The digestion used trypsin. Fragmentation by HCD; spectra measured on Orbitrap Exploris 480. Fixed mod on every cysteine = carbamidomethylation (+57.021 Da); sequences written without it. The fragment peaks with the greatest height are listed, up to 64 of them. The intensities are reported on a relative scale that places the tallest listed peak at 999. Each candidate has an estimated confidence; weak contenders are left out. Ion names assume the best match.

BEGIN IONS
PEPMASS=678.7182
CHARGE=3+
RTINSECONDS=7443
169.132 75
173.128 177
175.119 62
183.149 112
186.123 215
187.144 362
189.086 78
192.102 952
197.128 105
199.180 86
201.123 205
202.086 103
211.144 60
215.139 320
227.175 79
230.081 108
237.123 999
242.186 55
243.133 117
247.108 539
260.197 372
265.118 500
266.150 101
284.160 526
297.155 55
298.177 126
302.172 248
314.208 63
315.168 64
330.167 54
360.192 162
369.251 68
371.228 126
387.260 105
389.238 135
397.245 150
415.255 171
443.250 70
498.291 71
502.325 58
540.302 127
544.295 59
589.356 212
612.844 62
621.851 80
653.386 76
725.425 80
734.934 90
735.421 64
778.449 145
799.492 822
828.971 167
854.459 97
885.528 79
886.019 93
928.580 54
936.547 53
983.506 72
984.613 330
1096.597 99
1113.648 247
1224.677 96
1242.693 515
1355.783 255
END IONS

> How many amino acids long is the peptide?
Length: 18 residues.

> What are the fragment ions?
y2 260.20 | y3 389.24 | y4 502.33 | y5 589.36 | y7 799.49 | y9 984.61 | y10 1113.65 | y11 1242.69 | y11++ 621.85 | y12 1355.78 | y13++ 734.93 | y14++ 778.45 | y15++ 828.97 | y16++ 885.53 | b2 265.12 | y2-H2O 242.19 | y3-H2O 371.23 | y11-H2O 1224.68 | y11-H2O++ 612.84 | b2-H2O 247.11 | b3-H2O 360.19 | a2 237.12 | internal SL-CO 173.13 | internal PI-CO 183.15 | internal GK 186.12 | internal TL-CO 187.14 | internal TS 189.09 | internal TL-H2O 197.13 | internal LI-CO 199.18 | internal SL 201.12 | internal PI 211.14 | internal TL 215.14 | internal LI 227.18 | internal IE 243.13 | internal LTS-H2O 284.16 | internal EGK-H2O 297.16 | internal PIS 298.18 | internal LTS 302.17 | internal SLI 314.21 | internal EGK 315.17 | internal SIE 330.17 | internal LTSL 415.26 | internal SLIE 443.25 | internal PISIE 540.30 | internal PISIEL 653.39

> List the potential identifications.
YTLTSLIEEGKPISIELK (very strong)

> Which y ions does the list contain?
y2, y3, y4, y5, y7, y9, y10, y11, y12, y13, y14, y15 and y16.

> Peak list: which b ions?
b2.